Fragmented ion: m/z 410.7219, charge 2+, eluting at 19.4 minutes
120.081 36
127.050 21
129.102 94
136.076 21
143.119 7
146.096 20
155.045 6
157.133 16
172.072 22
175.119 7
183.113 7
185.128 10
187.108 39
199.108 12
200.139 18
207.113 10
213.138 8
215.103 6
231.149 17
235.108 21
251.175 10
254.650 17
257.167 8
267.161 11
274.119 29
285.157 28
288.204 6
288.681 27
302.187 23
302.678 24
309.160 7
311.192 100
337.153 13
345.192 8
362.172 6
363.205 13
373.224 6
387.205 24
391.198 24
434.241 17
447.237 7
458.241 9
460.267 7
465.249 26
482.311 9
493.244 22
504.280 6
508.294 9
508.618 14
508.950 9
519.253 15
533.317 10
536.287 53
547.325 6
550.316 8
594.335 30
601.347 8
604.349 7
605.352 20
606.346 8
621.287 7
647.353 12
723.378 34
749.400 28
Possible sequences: no reliable match
Precursor neutral mass: 819.429 Da

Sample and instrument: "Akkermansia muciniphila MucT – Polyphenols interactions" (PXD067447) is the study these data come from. organism=Akkermansia muciniphila ATCC BAA-835. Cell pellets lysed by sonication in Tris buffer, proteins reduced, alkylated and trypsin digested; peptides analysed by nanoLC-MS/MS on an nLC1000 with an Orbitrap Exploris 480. Sample conditions: strain: MucT (ATCC BAA-835); material: cells; medium: basal medium; treatment: vehicle control; time: 21 h. The peptides result from digestion with trypsin. Fragmentation was carried out by HCD, with Orbitrap Exploris 480 as the instrument.